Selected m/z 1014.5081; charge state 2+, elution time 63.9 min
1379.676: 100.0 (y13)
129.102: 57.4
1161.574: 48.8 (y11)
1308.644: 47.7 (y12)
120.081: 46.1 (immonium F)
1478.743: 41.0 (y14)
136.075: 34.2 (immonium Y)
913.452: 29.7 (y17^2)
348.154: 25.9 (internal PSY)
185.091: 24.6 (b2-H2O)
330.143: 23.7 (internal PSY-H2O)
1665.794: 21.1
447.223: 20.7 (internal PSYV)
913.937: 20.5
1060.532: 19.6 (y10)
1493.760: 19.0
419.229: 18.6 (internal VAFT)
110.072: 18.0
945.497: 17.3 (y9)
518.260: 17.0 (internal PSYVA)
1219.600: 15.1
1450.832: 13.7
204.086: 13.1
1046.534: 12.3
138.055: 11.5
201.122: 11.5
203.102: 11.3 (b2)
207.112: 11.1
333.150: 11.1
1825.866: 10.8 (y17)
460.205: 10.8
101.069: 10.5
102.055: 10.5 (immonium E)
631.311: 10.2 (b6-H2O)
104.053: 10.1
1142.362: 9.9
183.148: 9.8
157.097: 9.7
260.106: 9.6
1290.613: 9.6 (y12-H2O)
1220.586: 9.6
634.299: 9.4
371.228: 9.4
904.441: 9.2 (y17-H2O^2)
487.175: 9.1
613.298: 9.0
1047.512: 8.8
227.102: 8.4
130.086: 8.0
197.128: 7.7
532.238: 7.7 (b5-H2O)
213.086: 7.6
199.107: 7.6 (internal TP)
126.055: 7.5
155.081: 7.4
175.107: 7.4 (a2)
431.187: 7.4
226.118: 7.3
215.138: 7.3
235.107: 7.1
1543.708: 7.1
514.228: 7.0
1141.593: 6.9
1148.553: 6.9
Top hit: TTPSYVAFTDTERLIGDAA
How sure: fairly high, 90%
Formula: C89H138N22O32
Precursor mass error: +8.3 ppm
Intensity explained: 56%
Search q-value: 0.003
Precursor neutral mass: 2027.002 Da

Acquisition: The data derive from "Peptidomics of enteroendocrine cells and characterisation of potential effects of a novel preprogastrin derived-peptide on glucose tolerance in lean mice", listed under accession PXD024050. Species sampled: Mus musculus. The peptides under study were measured in the absence of a protease digestion step. Instrument of acquisition: Q Exactive.